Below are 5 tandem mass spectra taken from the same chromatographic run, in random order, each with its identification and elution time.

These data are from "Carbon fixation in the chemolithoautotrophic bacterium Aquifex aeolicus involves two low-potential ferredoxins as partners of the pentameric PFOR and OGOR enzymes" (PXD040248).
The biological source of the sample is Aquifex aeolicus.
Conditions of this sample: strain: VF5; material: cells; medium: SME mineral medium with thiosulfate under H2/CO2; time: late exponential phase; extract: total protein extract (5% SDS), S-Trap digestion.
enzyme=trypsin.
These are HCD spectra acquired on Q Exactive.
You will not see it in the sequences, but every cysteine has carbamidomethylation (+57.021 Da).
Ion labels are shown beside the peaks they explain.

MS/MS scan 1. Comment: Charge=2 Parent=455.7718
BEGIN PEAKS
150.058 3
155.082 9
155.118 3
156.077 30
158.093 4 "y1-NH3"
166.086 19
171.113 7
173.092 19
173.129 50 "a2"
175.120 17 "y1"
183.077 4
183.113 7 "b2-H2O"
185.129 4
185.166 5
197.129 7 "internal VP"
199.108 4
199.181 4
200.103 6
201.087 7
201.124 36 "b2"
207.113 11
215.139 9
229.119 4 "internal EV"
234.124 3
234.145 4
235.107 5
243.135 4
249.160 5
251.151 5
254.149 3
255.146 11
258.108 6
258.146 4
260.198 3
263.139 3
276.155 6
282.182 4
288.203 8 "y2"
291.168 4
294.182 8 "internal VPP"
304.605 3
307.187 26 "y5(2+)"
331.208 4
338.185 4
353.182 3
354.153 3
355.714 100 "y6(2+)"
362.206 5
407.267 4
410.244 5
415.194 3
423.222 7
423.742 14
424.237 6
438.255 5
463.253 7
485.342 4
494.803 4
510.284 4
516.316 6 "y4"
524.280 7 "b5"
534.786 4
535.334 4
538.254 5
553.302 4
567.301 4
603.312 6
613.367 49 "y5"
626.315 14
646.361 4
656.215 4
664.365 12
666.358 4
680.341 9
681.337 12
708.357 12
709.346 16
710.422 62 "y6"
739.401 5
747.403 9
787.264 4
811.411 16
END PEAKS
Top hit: TVPPEVIR (almost certain)
Probably mixed in: AEGIDFEK, charge 2, m/z 454.72; its peaks: 201.09 (b2); 258.11 (b3); 276.16 (y2); 423.22 (y3); 538.25 (y4); 708.36 (y6)
Eluted at 50.4 min

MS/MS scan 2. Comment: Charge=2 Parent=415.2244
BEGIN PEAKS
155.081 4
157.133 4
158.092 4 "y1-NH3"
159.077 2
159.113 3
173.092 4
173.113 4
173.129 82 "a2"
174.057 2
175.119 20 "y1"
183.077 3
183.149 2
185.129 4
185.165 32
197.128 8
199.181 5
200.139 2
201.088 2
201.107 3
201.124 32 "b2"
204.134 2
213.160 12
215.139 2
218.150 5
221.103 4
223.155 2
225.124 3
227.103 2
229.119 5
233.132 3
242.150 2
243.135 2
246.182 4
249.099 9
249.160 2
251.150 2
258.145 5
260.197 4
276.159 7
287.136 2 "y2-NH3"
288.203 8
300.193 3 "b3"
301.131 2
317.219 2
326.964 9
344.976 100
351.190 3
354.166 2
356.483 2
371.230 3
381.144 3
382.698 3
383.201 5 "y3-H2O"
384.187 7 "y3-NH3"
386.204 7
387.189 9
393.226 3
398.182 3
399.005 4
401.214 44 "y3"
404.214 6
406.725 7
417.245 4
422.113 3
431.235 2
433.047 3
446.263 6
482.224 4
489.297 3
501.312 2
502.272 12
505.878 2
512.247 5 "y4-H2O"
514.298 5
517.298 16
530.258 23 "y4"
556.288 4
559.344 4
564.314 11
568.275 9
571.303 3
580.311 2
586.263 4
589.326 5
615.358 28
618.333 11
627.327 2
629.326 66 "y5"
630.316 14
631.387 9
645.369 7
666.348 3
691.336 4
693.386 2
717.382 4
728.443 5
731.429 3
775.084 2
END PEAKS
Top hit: SLVEPER (highly likely)
Eluted at 29.5 min

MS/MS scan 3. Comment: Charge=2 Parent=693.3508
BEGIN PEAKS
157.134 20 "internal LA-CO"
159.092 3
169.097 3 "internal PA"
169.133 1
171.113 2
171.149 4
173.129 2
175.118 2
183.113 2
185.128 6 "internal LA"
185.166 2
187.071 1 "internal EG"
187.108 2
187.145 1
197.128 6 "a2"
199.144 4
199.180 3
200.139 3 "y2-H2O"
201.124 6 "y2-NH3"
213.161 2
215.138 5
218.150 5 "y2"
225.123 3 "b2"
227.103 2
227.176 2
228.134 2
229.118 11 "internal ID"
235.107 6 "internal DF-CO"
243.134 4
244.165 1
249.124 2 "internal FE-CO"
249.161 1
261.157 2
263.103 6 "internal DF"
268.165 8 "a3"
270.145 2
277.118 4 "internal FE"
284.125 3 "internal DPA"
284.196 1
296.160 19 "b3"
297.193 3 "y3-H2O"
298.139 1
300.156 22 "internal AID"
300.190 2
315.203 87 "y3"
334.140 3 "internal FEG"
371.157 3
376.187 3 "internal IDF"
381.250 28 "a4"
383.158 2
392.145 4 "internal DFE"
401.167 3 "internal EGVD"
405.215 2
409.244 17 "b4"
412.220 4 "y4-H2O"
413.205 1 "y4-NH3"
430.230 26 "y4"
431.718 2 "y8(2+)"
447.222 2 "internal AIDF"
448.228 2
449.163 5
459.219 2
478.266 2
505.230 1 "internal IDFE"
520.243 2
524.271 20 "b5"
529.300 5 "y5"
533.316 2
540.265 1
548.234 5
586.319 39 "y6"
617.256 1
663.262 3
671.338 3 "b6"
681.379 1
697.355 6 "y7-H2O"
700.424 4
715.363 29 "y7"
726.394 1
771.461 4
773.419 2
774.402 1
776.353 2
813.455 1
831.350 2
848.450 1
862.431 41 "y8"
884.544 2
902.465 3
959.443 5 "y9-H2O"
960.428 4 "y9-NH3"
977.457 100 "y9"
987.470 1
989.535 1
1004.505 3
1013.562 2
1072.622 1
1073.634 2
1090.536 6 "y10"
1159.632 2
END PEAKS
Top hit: (pyro)-QLAIDFEGVDPAK (almost certain)
Eluted at 137.1 min

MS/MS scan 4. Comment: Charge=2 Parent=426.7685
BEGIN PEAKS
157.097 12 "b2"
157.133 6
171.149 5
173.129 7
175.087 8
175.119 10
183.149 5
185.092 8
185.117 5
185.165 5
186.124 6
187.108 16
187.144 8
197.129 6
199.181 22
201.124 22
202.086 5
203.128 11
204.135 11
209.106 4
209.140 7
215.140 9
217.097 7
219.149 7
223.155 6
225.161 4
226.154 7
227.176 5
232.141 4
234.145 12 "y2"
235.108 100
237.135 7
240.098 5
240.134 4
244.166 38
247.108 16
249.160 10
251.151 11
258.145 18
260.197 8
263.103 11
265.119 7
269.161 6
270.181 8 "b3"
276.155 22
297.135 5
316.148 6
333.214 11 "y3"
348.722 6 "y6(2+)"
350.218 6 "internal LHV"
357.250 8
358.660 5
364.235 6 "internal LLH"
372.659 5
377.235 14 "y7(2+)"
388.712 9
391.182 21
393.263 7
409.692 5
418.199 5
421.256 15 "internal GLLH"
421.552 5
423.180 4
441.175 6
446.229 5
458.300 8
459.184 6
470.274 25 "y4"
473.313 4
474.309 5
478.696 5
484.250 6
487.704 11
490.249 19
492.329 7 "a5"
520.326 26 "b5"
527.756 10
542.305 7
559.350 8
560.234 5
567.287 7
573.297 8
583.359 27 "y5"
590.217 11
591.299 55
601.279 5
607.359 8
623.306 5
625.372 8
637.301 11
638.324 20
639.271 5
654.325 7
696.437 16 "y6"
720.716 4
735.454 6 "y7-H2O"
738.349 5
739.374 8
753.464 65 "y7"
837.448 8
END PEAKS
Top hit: VGLLHVSK (almost certain)
Eluted at 39.1 min

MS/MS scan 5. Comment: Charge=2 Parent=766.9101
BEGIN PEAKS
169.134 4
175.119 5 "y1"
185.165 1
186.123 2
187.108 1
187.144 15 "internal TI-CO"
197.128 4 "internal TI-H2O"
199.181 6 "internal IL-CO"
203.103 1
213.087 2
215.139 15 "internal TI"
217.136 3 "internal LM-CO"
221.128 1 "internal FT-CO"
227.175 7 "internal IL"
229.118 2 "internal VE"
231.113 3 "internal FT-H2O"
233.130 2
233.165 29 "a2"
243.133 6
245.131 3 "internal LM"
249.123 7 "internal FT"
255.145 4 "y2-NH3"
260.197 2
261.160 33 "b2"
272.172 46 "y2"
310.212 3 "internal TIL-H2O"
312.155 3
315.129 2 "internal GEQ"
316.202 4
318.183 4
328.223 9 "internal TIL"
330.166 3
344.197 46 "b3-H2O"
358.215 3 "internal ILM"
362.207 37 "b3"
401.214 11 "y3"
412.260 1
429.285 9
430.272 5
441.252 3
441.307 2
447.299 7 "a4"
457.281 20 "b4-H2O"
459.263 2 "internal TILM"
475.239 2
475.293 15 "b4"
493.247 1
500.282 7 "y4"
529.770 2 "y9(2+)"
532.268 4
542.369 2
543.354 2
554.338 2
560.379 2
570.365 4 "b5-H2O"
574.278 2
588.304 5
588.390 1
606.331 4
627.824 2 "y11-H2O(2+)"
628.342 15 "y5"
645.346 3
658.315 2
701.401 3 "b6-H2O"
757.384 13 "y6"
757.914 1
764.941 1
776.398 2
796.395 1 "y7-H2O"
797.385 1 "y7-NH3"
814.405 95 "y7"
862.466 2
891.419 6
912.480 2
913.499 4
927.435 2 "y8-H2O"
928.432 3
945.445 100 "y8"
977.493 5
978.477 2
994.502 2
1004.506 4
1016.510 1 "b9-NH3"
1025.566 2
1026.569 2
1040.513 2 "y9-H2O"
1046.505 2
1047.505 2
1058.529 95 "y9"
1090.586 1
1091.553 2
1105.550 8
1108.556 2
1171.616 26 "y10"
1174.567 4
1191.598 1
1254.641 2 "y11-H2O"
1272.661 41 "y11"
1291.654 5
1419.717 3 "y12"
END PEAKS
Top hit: IFTILMGEQVEPR (almost certain)
Probably mixed in: LESVTLDMLGQAEK, charge 2, m/z 767.40; its peaks: 243.13 (b2); 330.17 (b3); 776.40 (y7); 891.42 (y8); 1004.51 (y9); 1105.55 (y10); 1291.65 (y12)
Eluted at 128.5 min